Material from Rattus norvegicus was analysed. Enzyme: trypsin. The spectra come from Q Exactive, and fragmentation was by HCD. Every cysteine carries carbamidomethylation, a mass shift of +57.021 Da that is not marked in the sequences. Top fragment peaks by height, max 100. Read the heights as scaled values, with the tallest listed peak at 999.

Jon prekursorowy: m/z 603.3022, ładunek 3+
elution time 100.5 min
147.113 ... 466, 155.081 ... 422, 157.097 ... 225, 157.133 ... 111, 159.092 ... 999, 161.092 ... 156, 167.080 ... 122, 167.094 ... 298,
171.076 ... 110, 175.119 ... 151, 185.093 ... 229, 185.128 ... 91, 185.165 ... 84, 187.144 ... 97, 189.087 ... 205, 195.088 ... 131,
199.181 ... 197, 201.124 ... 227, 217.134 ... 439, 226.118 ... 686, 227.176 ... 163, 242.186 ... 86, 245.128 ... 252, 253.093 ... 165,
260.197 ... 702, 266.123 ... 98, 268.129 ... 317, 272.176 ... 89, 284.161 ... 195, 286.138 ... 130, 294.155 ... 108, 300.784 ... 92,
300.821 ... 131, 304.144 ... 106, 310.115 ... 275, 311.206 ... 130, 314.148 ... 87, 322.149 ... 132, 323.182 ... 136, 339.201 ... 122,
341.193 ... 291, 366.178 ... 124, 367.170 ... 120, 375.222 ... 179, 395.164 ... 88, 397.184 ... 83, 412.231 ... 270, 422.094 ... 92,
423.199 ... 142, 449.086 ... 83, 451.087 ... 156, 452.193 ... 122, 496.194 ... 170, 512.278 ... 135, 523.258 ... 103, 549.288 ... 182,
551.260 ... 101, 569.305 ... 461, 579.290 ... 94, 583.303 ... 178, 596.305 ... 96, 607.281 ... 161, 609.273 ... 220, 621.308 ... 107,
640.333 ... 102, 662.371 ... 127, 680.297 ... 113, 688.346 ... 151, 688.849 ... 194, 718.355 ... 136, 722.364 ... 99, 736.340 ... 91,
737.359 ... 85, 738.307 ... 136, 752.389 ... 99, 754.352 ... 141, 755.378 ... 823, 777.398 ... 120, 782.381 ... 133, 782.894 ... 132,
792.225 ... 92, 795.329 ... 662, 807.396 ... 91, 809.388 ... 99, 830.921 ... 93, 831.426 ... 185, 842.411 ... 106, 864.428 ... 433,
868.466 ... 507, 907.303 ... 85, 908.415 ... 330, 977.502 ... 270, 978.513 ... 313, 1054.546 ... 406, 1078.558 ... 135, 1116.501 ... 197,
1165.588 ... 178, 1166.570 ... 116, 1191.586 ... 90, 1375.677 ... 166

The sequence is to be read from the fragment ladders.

Precursor neutral mass is 1806.885 Da (m/z 603.3022, charge state 3+).

Reading from the C-terminal end, the y series starts at water plus a proton (19.018):
y1 147.113: +128.095 = K
y2 260.197: +113.084 = L/I
y3 375.222: +115.025 = D
y4 512.278: +137.056 = H
y5 569.305: +57.027 = G
y6 755.378: +186.073 = W
y7 868.466: +113.088 = L/I
y8 1054.546: +186.080 = W
y9 1191.586: +137.040 = H
y11 1375.677: +184.091 = possibly P + S (order not shown)
Going from the last y ion to the whole peptide (MH+): 432.22 = an unread stretch

b series (read from the N-terminus; start 1.007, a proton):
b2 245.128: +244.121 = possibly F + P, or L/I + M (order not shown)
b ion 754.352: +509.224 = an unread stretch

From b 245.128, y 1375.677 and the neutral mass: 188.09 = possibly S + T (order not shown)

Reading, N- to C-terminus: [gap 244.121][gap 188.09][gap 184.091]HWLWGHDLK (unresolved stretches are given as masses). L = Leu or Ile.

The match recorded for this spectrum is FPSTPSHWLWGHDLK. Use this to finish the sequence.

The gap of 244.121 is FP, calculated 244.121.
The gap of 188.09 is ST, calculated 188.080.
The gap of 184.091 is PS, calculated 184.085.
Calculated mass 1806.884 Da; observed 1806.885 Da.

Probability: 0.99
Assignments:
- 147.113: y1
- 260.197: y2
- 375.222: y3
- 512.278: y4
- 569.305: y5
- 755.378: y6
- 868.466: y7
- 1054.546: y8
- 1191.586: y9
- 596.305: y9²⁺
- 1375.677: y11
- 688.346: y11²⁺
- 782.381: y13²⁺
- 830.921: y14²⁺
- 245.128: b2
- 754.352: b7
- 242.186: y2-H2O
- 314.148: b3-H2O
- 736.340: b7-H2O
- 217.134: a2
- 268.129: internal-PST-H2O
- 286.138: internal-PST
- 310.115: internal-GHD
- 322.149: internal-PSH
- 366.178: internal-HDL
- 423.199: internal-TPSH
- 496.194: internal-WGHD
- 607.281: internal-PSTPSH
- 807.396: internal-PSHWLW
- 159.092: immonium W
- 688.849: y11²⁺+i
- 831.426: y14²⁺+i